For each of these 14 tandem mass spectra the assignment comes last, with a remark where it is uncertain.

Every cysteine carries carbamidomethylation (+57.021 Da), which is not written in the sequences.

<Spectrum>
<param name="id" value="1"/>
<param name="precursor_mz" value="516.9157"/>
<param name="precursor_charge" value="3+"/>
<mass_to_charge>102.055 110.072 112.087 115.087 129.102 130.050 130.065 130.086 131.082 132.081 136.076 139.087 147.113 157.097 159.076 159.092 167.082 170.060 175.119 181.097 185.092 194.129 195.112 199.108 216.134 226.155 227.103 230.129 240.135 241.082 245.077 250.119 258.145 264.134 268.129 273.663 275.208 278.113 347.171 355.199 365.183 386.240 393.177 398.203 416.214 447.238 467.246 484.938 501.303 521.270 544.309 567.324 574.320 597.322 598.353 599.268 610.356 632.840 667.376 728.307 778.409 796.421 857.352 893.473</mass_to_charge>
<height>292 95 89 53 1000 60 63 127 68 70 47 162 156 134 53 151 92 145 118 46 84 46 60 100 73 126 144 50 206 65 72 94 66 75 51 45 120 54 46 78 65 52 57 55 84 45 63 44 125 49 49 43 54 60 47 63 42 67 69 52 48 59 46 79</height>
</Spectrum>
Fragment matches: nothing assigned
Putative IDs: unidentified

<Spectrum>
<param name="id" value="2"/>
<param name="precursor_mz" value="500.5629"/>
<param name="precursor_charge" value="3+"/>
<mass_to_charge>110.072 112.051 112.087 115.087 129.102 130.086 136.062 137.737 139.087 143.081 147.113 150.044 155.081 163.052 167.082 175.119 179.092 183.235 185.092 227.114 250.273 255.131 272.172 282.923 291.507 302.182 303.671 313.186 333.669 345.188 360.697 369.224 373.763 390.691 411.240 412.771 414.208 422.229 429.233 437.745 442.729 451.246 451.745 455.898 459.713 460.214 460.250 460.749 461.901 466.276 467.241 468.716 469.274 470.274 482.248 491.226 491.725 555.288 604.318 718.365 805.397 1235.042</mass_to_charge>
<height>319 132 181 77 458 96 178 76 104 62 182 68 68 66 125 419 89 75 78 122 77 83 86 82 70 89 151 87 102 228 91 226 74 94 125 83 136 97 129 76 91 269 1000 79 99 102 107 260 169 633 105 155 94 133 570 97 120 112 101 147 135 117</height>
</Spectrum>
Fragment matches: {"y1": 175.119, "y2": 272.172, "y3": 369.224, "y4": 466.276, "b3": 345.188, "b4": 482.248, "b6++": 333.669, "b8++": 390.691, "b10-H3PO4++": 468.716, "H immonium": 110.072, "R-NH3 immonium": 112.087}
Putative IDs:
#1 STRHPSGGSS(ph)PPPR	likely, 80%
#2 STRHPSGGS(ph)SPPPR	unlikely, 15%
Same sequence; the site is what is uncertain.
Protein: Pleckstrin homology domain-containing family A member 7 (PLEKHA7, Q6IQ23)

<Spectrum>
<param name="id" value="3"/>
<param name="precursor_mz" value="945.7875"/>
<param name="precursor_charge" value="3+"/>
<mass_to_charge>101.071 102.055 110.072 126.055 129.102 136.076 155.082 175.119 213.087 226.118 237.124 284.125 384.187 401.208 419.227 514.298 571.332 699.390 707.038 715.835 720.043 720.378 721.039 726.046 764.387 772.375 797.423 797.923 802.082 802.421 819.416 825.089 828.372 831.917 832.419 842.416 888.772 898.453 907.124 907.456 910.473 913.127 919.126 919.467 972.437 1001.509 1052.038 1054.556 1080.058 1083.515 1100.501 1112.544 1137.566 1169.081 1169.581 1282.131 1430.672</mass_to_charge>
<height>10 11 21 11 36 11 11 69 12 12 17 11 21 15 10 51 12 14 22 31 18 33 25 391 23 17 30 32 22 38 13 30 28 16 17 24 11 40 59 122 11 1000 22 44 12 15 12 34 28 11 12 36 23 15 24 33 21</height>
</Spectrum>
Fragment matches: nothing assigned
Putative IDs: unidentified

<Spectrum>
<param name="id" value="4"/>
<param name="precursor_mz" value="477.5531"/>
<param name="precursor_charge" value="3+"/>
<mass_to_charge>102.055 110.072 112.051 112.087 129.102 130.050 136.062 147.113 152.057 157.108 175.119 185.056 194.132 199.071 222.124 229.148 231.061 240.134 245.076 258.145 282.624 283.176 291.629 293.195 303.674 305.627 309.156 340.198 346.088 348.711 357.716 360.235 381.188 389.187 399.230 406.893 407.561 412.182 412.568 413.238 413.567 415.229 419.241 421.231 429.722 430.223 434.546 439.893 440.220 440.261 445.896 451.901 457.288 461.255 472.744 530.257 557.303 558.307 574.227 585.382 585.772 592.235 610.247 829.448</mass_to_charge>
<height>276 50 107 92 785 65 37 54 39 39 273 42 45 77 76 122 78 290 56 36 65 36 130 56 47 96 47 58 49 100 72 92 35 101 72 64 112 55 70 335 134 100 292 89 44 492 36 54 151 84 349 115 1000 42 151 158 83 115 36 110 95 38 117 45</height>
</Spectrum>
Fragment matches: nothing assigned
Putative IDs: no reliable match

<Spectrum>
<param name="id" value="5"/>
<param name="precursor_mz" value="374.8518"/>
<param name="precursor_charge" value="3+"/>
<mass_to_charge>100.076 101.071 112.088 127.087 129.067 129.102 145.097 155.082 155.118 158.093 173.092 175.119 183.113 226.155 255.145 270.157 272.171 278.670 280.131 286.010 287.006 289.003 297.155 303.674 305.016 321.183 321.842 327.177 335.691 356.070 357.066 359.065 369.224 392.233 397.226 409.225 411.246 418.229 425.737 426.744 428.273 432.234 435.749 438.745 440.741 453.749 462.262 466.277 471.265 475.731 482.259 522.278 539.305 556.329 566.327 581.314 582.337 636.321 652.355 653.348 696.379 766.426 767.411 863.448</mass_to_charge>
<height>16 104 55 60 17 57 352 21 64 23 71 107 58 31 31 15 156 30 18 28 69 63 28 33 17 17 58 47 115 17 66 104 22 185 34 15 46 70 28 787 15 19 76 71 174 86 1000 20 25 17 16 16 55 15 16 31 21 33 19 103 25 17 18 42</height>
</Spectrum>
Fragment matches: {"y1": 175.119, "y2": 272.171, "y3": 428.273, "y4": 556.329, "y4++": 278.670, "y5++": 335.691, "y6++": 392.233, "y7++": 475.731, "b2": 173.092, "y1-NH3": 158.093, "y2-NH3": 255.145, "y3-NH3": 411.246, "y4-NH3": 539.305, "y4-NH3++": 270.157, "y5-NH3": 653.348, "y5-NH3++": 327.177, "y6-NH3": 766.426, "y7-H3PO4++": 426.744, "y8-H3PO4++": 462.262, "b2-H2O": 155.082, "a2": 145.097, "Q immonium": 101.071, "R-NH3 immonium": 112.088}
Putative IDs:
#1 TAS(ph)LNQRPR	confident, 99%
Modified residues: phosphorylation on S3 | Cleavages seen: 7 of 8 | Protein: Abl interactor 1 (ABI1, Q8IZP0)

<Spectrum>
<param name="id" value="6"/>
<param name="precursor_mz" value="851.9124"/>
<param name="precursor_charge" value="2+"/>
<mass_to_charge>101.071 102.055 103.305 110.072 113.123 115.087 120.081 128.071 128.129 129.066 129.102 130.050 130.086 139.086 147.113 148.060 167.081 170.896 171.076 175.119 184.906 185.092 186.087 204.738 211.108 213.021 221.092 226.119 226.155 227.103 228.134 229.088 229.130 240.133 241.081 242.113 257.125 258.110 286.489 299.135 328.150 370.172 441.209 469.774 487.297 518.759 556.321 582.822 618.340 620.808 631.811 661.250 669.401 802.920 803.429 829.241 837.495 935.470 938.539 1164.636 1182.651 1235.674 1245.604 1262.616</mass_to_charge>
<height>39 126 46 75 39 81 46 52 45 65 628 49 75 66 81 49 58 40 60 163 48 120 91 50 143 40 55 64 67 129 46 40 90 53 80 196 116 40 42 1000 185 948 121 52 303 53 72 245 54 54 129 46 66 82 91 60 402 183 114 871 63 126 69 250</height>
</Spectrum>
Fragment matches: nothing assigned
Putative IDs: unknown

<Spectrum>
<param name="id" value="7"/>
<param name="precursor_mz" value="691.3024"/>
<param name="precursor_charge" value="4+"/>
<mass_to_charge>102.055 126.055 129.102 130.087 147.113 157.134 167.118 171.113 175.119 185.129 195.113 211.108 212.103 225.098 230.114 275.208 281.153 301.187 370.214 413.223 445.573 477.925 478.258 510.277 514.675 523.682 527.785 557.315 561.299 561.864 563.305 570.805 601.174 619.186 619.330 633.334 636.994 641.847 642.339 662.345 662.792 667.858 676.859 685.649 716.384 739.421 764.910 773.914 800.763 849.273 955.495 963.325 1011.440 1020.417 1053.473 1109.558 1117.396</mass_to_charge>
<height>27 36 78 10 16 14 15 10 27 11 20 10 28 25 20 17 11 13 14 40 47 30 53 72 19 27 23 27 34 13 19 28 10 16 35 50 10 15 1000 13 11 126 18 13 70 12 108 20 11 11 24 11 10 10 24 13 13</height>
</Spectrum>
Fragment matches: nothing assigned
Putative IDs: no reliable match

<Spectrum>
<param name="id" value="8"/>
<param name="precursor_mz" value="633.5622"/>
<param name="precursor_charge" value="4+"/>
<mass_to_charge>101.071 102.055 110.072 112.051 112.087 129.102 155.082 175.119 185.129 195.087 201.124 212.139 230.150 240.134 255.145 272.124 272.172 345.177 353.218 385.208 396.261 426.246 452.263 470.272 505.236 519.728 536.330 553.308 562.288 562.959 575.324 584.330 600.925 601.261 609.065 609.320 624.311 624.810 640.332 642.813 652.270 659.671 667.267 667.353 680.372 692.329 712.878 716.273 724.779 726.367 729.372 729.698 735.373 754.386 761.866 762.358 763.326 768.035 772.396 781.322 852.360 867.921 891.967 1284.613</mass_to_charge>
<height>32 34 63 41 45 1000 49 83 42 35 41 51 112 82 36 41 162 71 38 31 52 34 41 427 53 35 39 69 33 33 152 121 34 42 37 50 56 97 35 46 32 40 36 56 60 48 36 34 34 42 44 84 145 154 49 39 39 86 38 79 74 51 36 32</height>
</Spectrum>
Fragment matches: nothing assigned
Putative IDs: unidentified

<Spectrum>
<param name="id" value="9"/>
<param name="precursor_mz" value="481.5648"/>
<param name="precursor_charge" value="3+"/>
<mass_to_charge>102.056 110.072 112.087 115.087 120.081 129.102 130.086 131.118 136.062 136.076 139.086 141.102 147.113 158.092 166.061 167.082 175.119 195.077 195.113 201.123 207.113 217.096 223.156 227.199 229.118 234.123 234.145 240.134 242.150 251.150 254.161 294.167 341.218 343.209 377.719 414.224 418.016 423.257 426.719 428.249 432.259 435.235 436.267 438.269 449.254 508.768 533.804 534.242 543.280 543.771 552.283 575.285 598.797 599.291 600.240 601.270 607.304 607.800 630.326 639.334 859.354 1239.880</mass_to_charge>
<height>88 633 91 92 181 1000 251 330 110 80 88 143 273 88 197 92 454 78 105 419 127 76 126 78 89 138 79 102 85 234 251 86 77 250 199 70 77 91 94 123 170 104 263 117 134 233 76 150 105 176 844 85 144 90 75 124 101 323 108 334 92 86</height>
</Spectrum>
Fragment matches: {"y1": 175.119, "y5++": 343.209, "y9++": 601.270, "b2": 242.150, "y1-NH3": 158.092, "y6-H3PO4++": 377.719, "y7-H3PO4++": 435.235, "y8-H3PO4++": 508.768, "y9-H3PO4++": 552.283, "E immonium": 102.056, "R-NH3 immonium": 112.087, "F immonium": 120.081}
Putative IDs:
#1 LQSFDS(ph)PERKR	confident, 99%
Modified residues: phosphorylation on S6 | Cleavages seen: 3 of 10 | Protein: RNA-binding protein 6 (RBM6, P78332)

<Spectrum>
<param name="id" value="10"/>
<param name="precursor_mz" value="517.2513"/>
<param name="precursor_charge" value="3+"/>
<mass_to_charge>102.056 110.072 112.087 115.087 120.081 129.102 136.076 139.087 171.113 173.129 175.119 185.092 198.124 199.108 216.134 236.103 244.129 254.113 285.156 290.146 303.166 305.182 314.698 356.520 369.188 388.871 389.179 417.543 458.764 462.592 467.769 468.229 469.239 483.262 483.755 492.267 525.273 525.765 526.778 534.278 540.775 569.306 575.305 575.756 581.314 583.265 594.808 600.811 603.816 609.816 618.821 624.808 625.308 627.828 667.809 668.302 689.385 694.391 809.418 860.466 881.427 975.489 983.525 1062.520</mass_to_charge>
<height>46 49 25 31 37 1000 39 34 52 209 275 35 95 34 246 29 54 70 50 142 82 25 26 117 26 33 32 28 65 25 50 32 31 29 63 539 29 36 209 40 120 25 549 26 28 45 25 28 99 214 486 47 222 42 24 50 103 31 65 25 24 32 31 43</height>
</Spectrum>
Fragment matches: {"y1": 175.119, "y2": 290.146, "y8": 983.525, "y8++": 492.267, "y11++": 667.809, "b2": 216.134, "b3": 303.166, "y8-H2O++": 483.262, "y8-NH3++": 483.755, "y9-H3PO4++": 526.778, "y10-H3PO4++": 575.305, "y11-H3PO4++": 618.821, "b2-H2O": 198.124, "b2-NH3": 199.108, "b3-H2O": 285.156, "b5-H3PO4": 469.239, "int SP": 185.092, "int PPRLTE": 694.391, "E immonium": 102.056, "R-NH3 immonium": 112.087}
Putative IDs:
#1 SKSPS(ph)PPRLTEDR	confident, 99%
Modified residues: phosphorylation on S5 | Cleavages seen: 5 of 12 | Protein: Apoptotic chromatin condensation inducer in the nucleus (ACIN1, Q9UKV3)

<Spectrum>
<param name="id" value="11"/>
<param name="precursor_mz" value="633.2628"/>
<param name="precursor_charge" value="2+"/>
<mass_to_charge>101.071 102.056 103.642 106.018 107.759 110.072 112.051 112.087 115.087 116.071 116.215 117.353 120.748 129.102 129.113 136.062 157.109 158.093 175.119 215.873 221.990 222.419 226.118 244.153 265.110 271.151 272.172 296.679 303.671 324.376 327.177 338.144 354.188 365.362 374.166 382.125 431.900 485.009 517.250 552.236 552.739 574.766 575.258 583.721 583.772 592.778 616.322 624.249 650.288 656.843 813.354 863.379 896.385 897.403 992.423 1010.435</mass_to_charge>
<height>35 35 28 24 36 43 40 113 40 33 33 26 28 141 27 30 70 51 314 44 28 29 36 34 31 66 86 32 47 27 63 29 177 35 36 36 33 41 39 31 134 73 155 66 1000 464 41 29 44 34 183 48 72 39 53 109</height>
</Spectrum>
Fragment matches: nothing assigned
Putative IDs: no reliable match

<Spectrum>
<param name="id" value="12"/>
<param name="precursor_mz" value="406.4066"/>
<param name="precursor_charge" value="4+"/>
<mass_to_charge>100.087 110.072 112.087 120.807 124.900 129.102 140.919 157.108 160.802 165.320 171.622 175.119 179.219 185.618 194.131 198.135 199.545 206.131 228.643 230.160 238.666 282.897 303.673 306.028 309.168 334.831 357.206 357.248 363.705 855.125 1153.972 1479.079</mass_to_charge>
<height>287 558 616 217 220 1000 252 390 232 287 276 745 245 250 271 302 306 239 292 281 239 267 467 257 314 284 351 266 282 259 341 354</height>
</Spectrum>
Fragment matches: nothing assigned
Putative IDs: unidentified

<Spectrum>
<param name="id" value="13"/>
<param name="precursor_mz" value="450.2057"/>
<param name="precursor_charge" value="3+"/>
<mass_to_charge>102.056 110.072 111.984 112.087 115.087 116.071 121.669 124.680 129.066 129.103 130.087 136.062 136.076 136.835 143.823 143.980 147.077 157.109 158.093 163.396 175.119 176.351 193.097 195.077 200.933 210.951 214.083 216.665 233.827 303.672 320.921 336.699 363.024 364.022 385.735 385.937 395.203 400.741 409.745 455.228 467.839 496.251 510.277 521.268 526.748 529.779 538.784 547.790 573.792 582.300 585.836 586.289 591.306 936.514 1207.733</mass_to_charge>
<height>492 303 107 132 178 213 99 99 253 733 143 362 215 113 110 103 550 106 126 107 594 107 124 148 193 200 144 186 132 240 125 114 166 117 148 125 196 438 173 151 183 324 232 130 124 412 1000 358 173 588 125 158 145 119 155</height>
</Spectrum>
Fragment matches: {"y1": 175.119, "y3": 395.203, "y4": 496.251, "y1-H2O": 157.109, "y1-NH3": 158.093, "y9-H3PO4++": 510.277, "y10-H3PO4++": 538.784, "y11-H3PO4++": 582.300, "b3-H2O": 214.083, "a2": 147.077, "R-NH3 immonium": 112.087, "Y immonium": 136.076}
Putative IDs:
#1 SSGLRNS(ph)ATGYR	likely, 75%
#2 SS(ph)GLRNSATGYR	unlikely, 10%
#3 S(ph)SGLRNSATGYR	unlikely, 5%
Same sequence; the site is what is uncertain.
Protein: Leucyl-cystinyl aminopeptidase (LNPEP, Q9UIQ6)

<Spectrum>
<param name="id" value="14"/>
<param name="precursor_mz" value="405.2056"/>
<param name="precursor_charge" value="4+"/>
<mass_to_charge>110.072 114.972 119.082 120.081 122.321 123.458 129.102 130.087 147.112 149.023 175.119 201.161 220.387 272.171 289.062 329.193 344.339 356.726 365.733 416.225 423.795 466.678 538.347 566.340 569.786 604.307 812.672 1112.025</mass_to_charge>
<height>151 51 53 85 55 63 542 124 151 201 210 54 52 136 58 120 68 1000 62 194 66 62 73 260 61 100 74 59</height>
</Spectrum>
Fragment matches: nothing assigned
Putative IDs: unknown

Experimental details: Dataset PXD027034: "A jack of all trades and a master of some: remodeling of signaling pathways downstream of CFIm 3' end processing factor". In terms of species, the sample is from Homo sapiens. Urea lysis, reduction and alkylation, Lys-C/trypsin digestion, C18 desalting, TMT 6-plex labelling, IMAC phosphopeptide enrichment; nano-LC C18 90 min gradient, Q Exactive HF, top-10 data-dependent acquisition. The mass spectrometer was Q Exactive HF.